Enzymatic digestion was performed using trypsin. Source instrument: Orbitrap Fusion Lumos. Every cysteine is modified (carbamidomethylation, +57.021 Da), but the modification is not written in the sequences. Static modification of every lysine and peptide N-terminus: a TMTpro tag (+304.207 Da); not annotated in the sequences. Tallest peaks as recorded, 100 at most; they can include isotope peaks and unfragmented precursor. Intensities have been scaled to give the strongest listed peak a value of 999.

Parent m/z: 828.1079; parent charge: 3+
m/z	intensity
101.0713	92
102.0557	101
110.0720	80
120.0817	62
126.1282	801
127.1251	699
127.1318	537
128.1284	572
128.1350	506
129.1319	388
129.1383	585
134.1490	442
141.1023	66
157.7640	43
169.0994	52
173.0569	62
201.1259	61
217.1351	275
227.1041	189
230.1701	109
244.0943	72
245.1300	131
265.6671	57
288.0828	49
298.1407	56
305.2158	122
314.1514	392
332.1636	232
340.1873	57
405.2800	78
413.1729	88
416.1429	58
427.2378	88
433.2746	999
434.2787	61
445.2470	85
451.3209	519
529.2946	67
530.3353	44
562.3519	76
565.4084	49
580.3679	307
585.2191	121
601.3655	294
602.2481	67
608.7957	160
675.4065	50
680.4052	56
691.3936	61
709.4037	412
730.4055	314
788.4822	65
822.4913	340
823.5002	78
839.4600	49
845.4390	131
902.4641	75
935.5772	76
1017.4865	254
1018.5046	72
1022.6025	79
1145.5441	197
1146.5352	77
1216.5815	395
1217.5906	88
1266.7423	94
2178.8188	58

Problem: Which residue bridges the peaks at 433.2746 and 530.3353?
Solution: The interval measures 97.0607 and matches proline (P), residue mass 97.0528.

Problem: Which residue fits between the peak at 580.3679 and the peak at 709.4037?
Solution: Subtraction gives 129.0358, which matches the residue mass of glutamate (E) (129.0426).

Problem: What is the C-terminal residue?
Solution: K, that is, lysine.

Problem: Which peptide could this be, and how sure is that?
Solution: QPAEDGDQAPFSLLEEK
Probability correct: 99%
Not ruled out: none in contention

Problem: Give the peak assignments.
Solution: 433.2746 is b1, 126.1282 is tag reporter, 127.1251 is tag reporter, 129.1383 is tag reporter, 128.1284 is tag reporter, 127.1318 is tag reporter, 451.3209 is y1, 128.1350 is tag reporter, 134.1490 is tag reporter, 709.4037 is y3, 1216.5815 is b9, 314.1514 is int. PFS-H2O, 129.1319 is tag reporter, 822.4913 is y4, 730.4055 is b4, 580.3679 is y2, 601.3655 is b3, 217.1351 is int. PF-CO, 1017.4865 is b7, 332.1636 is int. PFS, 1145.5441 is b8, 245.1300 is int. PF, 845.4390 is b5, 305.2158 is whole tag, 585.2191 is int. PAEDGD, 102.0557 is imm. E, 1266.7423 is y8, 101.0713 is imm. Q, 1217.5906 is b9 isotope, 445.2470 is int. PFSL, 1022.6025 is y6, 823.5002 is y4 isotope, 405.2800 is a1, 935.5772 is y5, 562.3519 is y2-H2O, 902.4641 is b6, 244.0943 is int. DQ, 141.1023 is int. PA-CO, 120.0817 is imm. F, 173.0569 is int. DG, 691.3936 is y3-H2O, 201.1259 is int. SL, 434.2787 is b1 isotope, 416.1429 is int. DGDQ, 298.1407 is int. PAE, 169.0994 is int. PA, 288.0828 is int. DGD, 530.3353 is b2